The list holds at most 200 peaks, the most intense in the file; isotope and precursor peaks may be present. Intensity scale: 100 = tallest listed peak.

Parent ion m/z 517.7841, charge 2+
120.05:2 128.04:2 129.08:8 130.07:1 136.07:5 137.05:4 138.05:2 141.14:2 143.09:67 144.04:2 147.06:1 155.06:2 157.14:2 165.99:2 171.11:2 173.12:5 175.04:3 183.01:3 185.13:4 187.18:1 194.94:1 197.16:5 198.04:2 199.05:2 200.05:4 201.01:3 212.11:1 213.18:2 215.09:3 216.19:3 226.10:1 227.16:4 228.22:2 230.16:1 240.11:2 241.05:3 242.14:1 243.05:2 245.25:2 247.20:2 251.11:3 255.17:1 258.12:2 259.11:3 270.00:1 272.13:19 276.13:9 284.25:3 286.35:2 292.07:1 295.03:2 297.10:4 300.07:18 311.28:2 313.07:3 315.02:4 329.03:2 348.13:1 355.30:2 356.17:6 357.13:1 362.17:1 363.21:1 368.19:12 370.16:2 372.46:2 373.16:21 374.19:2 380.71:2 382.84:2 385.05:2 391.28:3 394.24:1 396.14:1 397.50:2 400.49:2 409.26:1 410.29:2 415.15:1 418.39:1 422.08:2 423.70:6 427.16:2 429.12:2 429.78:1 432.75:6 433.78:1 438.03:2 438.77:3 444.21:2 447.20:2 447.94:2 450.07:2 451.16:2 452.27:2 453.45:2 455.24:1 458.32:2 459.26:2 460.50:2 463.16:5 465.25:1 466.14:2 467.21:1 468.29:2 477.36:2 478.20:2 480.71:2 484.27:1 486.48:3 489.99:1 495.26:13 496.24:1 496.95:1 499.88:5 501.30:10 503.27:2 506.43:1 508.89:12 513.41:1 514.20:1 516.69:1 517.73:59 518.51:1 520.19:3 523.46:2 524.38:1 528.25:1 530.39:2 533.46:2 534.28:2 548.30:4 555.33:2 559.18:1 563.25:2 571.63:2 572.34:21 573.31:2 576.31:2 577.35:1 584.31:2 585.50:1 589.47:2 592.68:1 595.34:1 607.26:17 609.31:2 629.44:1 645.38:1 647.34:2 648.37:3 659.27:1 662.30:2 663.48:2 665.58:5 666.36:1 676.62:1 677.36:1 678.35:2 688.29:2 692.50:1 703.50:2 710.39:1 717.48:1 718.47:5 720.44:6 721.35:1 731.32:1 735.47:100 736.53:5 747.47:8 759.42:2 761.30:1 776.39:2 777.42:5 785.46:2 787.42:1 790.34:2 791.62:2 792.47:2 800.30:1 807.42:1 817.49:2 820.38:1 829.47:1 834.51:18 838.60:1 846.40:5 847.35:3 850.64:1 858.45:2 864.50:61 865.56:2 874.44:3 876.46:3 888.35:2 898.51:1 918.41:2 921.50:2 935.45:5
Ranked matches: no peptide assigned

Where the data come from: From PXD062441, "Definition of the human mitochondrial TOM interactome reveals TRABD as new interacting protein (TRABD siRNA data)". Taxon: Homo sapiens. Sample conditions: strain: HEK293 Flp-In T-REx; material: whole cell lysate; medium: SILAC DMEM high glucose with 10% dialyzed FBS; time: 72 h after siRNA transfection; silac mix: TRABD siRNA versus non-targeting siRNA. Enzyme: trypsin. Peptides were fragmented with HCD and the spectra were recorded on Orbitrap Ascend. Fragment masses are of low resolution, good to about 0.5 m/z.